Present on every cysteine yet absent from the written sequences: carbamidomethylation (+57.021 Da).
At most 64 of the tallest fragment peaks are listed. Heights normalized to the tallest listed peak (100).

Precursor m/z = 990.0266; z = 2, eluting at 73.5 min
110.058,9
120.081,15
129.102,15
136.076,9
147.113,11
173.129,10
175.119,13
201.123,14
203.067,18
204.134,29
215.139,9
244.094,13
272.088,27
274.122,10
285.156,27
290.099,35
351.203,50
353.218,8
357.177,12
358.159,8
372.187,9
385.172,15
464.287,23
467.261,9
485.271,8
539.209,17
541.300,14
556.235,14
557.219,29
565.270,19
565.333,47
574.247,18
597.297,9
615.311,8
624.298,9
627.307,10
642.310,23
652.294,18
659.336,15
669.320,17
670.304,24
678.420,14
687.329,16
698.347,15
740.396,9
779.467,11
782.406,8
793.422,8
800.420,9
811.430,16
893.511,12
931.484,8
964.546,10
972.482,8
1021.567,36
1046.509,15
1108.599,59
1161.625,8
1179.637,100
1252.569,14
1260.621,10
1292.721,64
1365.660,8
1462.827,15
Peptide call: SDSLNGLIASGANTLTIFGK
Reliability: near certain, 99%
Mods: none; Elemental formula: C86H143N23O30; Monoisotopic mass: 1978.0371 Da; Backbone bonds with an ion: 17 of 19; Protein match: Citramalate synthase (GQ588_12945, A0A857DM06); Protein's organism: Dehalobacter restrictus; Neutral mass: 1978.039 Da; Residues whose order the peaks leave open: S1-D2, L4-N5
Explained peaks:
m/z 120.081: immonium F
m/z 129.102: y1-H2O
m/z 147.113: y1
m/z 173.129: SL-CO internal
m/z 201.123: SL internal
m/z 203.067: b2
m/z 204.134: y2
m/z 215.139: TL internal
m/z 272.088: b3-H2O
m/z 285.156: LNG internal
m/z 290.099: b3
m/z 351.203: y3
m/z 372.187: SLNG internal
m/z 385.172: b4-H2O
m/z 464.287: y4
m/z 556.235: b6-H2O
m/z 557.219: b6-NH3
m/z 565.333: y5
m/z 574.247: b6
m/z 659.336: a7
m/z 669.320: b7-H2O
m/z 670.304: b7-NH3
m/z 678.420: y6
m/z 687.329: b7
m/z 779.467: y7
m/z 782.406: b8-H2O
m/z 800.420: b8
m/z 893.511: y8
m/z 964.546: y9
m/z 1021.567: y10
m/z 1108.599: y11
m/z 1161.625: y12-H2O
m/z 1179.637: y12
m/z 1292.721: y13
m/z 1462.827: y15

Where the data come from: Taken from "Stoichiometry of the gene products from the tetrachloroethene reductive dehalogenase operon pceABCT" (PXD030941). The sample is from Dehalobacter restrictus. The digest was prepared with trypsin. Recorded with HCD fragmentation (instrument: Orbitrap Exploris 480).